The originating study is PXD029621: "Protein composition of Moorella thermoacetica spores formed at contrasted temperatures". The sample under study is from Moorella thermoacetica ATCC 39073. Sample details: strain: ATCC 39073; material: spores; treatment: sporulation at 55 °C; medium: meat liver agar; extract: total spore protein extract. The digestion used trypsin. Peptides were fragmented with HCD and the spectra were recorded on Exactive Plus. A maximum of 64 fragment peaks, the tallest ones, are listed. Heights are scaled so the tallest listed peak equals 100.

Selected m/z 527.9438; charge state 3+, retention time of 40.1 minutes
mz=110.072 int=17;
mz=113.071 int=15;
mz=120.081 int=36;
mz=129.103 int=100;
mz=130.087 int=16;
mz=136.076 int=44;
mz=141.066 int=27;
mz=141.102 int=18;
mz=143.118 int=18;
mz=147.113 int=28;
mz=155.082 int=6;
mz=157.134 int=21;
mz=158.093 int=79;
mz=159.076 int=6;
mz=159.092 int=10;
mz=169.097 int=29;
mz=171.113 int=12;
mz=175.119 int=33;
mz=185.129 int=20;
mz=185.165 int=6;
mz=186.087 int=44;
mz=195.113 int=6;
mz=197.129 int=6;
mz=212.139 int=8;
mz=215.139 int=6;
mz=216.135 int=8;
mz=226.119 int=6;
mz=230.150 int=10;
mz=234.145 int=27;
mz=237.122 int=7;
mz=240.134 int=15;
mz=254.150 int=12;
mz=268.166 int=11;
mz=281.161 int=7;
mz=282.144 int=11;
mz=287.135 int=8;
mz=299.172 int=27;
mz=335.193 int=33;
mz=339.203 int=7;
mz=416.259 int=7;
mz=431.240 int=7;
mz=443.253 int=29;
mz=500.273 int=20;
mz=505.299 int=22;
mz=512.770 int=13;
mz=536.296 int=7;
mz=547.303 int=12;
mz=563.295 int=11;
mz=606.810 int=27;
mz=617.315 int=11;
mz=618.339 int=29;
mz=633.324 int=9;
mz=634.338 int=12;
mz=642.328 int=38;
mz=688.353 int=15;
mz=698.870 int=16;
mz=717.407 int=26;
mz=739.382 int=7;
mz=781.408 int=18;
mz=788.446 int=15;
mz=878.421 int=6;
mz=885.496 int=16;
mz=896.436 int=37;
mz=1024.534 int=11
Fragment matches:
y1	147.113
y2	234.145
y3	335.193
y5	505.299
y6	634.338
y7	781.408
y8	896.436
y9	1024.534
y9++	512.770
y10++	563.295
y11++	606.810
y12++	642.328
y13++	698.870
b2	186.087
b3	299.172
y1-H2O	129.103
y1-NH3	130.087
y2-H2O	216.135
y3-H2O++	159.092
y6-NH3	617.315
y8-H2O	878.421
y12-H2O++	633.324
b3-H2O	281.161
b3-NH3	282.144
a2	158.093
internal AS-H2O	141.066
internal AL-CO	157.134
internal AS	159.076
internal AL	185.129
internal IT-H2O	197.129
internal TK-H2O	212.139
internal IT	215.139
internal TK	230.150
F immonium	120.081
Top hit: NALASTKDFEGITSK
Reliability: very high, 99%
PTMs: none
Mass error: +3.1 ppm
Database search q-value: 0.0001
Stretches of unproven order: N1-A2, G11-I12
Probably mixed in: VAPAVAMAVAR/2 at m/z 528.30, with b2 171.113, y1 175.119, b3 268.166, b4 339.203, y4 416.259, y5 547.303, y6 618.339, y7 717.407, y8 788.446, y9 885.496